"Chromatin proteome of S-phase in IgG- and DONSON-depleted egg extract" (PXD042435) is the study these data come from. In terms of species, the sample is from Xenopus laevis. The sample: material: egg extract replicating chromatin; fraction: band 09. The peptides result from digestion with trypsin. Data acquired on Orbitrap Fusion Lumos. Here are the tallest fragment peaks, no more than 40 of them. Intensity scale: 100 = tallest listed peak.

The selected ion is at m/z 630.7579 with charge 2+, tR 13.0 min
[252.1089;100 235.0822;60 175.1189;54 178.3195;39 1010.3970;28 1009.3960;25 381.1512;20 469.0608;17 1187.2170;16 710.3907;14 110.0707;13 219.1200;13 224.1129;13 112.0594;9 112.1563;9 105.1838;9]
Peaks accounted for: 175.1189 [y1 +R] | 1009.3960 [y8] | 252.1089 [b2 +NH] | 381.1512 [b3 +E] | 235.0822 [b2-NH3] | 224.1129 [a2] | 110.0707 [immonium H] | 1010.3970 [y8 M+1]
Suggested sequence: NHEEEMNAMR
Estimated probability: 0.90
Also possible: none
Mods: none
Explained intensity: 71%
Bonds covered: 3 of 9
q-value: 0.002
Species: Xenopus laevis
Precursor neutral mass: 1259.501 Da